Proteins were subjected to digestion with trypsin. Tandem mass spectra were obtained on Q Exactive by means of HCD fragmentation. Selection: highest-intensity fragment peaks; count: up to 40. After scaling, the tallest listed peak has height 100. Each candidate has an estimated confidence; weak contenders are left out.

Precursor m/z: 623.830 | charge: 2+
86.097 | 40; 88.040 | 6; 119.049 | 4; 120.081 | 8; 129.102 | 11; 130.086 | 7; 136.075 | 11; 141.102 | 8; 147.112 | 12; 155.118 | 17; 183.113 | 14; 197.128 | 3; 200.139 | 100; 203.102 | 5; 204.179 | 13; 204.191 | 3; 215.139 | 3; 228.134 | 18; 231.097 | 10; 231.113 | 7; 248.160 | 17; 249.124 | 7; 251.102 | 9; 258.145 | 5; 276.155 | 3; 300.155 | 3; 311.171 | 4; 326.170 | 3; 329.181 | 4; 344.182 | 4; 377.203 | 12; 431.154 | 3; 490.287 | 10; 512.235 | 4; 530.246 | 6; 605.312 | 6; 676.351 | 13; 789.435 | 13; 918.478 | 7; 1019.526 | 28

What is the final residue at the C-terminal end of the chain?
Lysine, K.

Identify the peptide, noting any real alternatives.
NITEIADLTQ[Deamidated]K (99%)

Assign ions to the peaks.
Imm-L/I 86.10
Imm-D 88.04
y1-H2O 129.10
y1-NH3 130.09
y1 147.11
int. IT-H2O 197.13
a2 200.14
int. TE-CO 203.10
int. IT 215.14
b2 228.13
int. TE 231.10
y2-H2O 258.15
y2 276.16
int. IAD 300.16
b3-H2O 311.17
int. ITE-H2O 326.17
b3 329.18
int. ITE 344.18
y3 377.20
y4 490.29
y5 605.31
y6 676.35
y7 789.44
y8 918.48
y9 1019.53

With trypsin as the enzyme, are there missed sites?
Zero missed sites.

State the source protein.
Troponin I, cardiac muscle (Tnni3, P48787), residues 122 to 132.

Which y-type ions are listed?
y1, y2, y3, y4, y5, y6, y7, y8 and y9.

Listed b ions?
b2 and b3.